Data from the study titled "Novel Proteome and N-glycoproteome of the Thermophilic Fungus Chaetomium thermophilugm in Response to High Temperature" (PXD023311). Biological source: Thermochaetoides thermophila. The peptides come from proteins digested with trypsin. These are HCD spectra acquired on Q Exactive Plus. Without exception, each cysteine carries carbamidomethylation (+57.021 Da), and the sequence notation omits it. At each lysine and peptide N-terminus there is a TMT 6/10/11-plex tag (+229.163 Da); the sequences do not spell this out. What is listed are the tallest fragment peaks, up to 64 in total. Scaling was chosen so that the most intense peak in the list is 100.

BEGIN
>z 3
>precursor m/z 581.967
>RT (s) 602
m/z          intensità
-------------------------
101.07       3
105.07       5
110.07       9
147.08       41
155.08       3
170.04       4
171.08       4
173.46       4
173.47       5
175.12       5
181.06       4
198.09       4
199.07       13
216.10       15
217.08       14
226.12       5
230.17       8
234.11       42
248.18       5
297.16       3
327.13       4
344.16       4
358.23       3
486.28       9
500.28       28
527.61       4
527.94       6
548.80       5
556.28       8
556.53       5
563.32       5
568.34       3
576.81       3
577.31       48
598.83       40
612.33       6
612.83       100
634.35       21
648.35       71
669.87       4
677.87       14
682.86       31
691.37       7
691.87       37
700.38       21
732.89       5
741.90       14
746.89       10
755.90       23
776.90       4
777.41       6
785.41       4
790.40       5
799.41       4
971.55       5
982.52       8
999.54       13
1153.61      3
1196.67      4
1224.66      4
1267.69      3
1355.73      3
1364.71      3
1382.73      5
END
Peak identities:
mz,ion
612.83,b10^2
648.35,b11^2
577.31,b9^2
234.11,y2
147.08,y1
691.87,b12^2
682.86,b12-18^2
500.28,b7^2
755.90,b13^2
216.10,y2-18
217.08,y2-17
999.54,b7
746.89,b13-18^2
230.17,intact tag
982.52,b7-17
971.55,a7
1382.73,b12
226.12,int PGA
790.40,b14-18^2
548.80,b8^2
344.16,y3-18
799.41,b14^2
1196.67,a10
1224.66,b10
1364.71,b12-18
101.07,imm Q
358.23,b1
568.34,b3-17
1153.61,b9
297.16,int PGAA
155.08,int PG
Candidate: QARPTSEPGAASQSQ
Estimated probability: 99%
Also possible: none
Modified residues: only the fixed ones | Elemental formula: C68[13C]4H119N22[15N]O27 | Calculated mass: 1742.8750 Da | Bonds covered: 9 of 14 | Protein's organism: Chaetomium thermophilum | Measured neutral mass: 1742.879 Da | Order not fixed by the main ion series: A2-E7